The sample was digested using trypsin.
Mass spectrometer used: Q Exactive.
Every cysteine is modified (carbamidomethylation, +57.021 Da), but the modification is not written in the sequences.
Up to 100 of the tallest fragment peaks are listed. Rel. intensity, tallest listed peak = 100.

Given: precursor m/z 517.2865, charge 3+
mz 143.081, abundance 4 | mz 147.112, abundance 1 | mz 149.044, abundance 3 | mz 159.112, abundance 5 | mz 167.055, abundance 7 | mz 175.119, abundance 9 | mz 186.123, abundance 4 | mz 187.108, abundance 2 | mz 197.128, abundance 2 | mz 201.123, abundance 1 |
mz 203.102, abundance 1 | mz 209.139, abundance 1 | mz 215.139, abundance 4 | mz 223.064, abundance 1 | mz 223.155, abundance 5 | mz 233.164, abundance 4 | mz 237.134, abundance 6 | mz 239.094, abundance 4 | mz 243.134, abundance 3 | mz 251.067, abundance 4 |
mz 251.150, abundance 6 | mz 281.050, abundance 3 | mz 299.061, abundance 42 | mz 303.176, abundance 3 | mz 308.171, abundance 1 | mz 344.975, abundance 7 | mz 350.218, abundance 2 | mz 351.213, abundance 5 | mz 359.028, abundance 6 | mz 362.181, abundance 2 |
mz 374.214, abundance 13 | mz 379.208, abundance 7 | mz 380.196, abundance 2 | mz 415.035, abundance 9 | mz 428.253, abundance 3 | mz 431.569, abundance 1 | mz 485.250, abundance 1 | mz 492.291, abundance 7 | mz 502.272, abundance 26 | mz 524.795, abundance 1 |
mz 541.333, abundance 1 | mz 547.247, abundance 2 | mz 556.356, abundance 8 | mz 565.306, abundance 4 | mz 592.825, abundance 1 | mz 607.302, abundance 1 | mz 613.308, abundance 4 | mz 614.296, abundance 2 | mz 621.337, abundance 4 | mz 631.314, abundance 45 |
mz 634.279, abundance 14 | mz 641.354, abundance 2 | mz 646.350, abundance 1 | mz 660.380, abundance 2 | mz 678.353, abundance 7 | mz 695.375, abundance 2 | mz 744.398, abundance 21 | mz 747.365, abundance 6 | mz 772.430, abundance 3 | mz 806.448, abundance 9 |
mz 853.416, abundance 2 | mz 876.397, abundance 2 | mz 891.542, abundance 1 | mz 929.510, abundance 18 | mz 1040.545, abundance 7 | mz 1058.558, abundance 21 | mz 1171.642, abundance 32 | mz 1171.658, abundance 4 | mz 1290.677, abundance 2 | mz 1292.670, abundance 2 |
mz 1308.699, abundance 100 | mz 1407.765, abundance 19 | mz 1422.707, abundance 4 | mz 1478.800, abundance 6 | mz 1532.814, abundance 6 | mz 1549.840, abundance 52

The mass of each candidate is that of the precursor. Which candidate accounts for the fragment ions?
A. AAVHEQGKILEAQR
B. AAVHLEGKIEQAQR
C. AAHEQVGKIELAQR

Chosen: B (AAVHLEGKIEQAQR).

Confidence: very high, 99%
Ion assignments:
ion	m/z
y_1	175.119
y_2	303.176
y_3	374.214
y_4	502.272
y_5	631.314
y_6	744.398
y_8	929.510
y_9	1058.558
y_10	1171.642
y_11	1308.699
y_12	1407.765
y_13	1478.800
b_2	143.081
b_4	379.208
b_5	492.291
b_6	621.337
b_7	678.353
b_8	806.448
b_10^2	524.795
y_4-NH3	485.250
y_5-H2O	613.308
y_9-H2O	1040.545
y_11-H2O	1290.677
y_12-H2O^2	695.375
a_4	351.213
precursor	1549.840
internal GK	186.123
internal VH-CO	209.139
internal LE-CO	215.139
internal HL-CO	223.155
internal VH	237.134
internal LE	243.134
internal HL	251.150
internal AVH	308.171
internal VHL	350.218
internal LEGK	428.253